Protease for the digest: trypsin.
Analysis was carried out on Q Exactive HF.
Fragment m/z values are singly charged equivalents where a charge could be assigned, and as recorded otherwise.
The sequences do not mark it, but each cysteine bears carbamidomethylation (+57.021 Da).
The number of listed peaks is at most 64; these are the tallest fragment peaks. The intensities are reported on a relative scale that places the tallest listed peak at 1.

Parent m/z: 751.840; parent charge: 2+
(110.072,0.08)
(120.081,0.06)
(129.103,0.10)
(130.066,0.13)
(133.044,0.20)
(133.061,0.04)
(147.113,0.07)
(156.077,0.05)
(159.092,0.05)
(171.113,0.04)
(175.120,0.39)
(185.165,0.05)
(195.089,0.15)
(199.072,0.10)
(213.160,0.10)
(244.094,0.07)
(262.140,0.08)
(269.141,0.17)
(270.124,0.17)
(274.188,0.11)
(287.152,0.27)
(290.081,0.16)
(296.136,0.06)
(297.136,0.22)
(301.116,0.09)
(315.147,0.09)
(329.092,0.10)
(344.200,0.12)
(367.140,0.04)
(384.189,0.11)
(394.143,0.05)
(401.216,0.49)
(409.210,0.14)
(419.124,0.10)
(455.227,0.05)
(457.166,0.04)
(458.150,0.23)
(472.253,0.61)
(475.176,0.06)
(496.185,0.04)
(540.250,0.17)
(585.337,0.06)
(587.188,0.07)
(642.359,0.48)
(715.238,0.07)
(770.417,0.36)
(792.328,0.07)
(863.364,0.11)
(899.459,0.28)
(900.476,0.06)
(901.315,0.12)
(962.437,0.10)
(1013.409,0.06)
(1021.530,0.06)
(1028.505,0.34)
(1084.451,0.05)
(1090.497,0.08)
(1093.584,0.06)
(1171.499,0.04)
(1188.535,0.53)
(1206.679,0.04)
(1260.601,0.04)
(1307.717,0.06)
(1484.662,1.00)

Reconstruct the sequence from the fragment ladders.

A neutral mass of 1501.665 Da follows from the precursor at m/z 751.840 with charge 2+.

y-ion ladder, read starting at the C-terminus, from H2O plus a proton (19.018):
y1 175.120: +156.102 = R
y3 401.216: +226.096 = a gap that could be E + P
y4 472.253: +71.037 = A
y5 585.337: +113.084 = L/I
y6 642.359: +57.022 = G
y7 770.417: +128.058 = Q
y8 899.459: +129.042 = E
y9 1028.505: +129.046 = E
y10 1188.535: +160.030 = C(+57.02)
MH+ exceeds the last y ion by 314.14, corresponding to a gap that could be Q + W

The b ions, taken from the N-terminus, build up from a proton (1.007):
b2 315.147: +314.140 = a gap that could be Q + W
b3 475.176: +160.029 = C(+57.02)

So far the sequence reads <gap 314.140>CEEQGLA<gap 226.096>R, with masses in place of the unread parts. I and L are not distinguished.

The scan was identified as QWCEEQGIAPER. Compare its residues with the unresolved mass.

314.140: QW, 314.138 by calculation
226.096: PE, 226.095 by calculation
Whole peptide: calculated 1501.662 Da, measured 1501.665.

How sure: 99%
Assignments: 133.044 = Imm-C(cam), 159.092 = Imm-W, 171.113 = internal GI, 175.120 = y_1, 287.152 = a_2, 290.081 = internal CE, 297.136 = b_2-H2O, 315.147 = b_2, 384.189 = y_3-NH3, 401.216 = y_3, 419.124 = internal CEE, 455.227 = y_4-NH3, 457.166 = b_3-H2O, 458.150 = b_3-NH3, 472.253 = y_4, 475.176 = b_3, 585.337 = y_5, 587.188 = b_4-NH3, 642.359 = y_6, 770.417 = y_7, 899.459 = y_8, 901.315 = b_7-NH3, 1013.409 = b_8-H2O, 1028.505 = y_9, 1084.451 = b_9-H2O, 1171.499 = y_10-NH3, 1188.535 = y_10